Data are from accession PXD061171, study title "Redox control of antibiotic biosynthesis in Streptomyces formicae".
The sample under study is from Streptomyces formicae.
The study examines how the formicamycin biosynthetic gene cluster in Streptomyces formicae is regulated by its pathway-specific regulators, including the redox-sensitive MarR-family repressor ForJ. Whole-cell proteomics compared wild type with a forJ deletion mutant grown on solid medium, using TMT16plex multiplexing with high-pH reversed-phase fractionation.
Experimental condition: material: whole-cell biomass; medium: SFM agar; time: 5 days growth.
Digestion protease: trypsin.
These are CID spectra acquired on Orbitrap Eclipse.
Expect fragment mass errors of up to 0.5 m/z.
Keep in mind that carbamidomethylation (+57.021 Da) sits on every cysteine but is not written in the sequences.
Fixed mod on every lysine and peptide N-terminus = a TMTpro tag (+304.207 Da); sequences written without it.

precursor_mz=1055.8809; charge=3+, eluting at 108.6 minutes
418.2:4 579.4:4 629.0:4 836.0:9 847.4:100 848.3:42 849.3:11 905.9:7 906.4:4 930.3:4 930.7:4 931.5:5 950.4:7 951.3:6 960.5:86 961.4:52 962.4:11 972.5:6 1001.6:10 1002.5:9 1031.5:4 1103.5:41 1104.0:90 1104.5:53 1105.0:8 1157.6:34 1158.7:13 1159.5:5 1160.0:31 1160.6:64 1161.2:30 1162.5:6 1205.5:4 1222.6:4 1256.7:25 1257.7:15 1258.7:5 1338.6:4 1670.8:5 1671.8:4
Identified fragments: 847.4 y7 | 960.5 y8 | 1222.6 y10 | 418.2 b1 | 930.7 b7 | 1001.6 b8 | 1157.6 b10 | 579.4 b10++ | 1256.7 b11 | 629.0 b11++ | 1670.8 b15 | 836.0 b15++ | 972.5 b18++ | 1104.0 b20++ | 1160.6 b21++ | 1205.5 y10-NH3 | 848.3 y7 isotope | 961.4 y8 isotope | 1158.7 b10 isotope | 1257.7 b11 isotope | 1671.8 b15 isotope
Top candidate: IAAADALAGVVGDELSADYVIPSPFDER (prob. 0.90)
Calculated mass: 3164.6202 Da | Precursor error: +0.2 ppm | Matched intensity: 70% | Bond coverage: 9 of 27 | Source protein: NAD-dependent malic enzyme (KY5_5403, A0A291QFD9) | Protein positions: 322-349 | Residues the ladder does not order: A2-L7, G9-V10, G12-L15, S16-D18, Y19-V20, P22-R28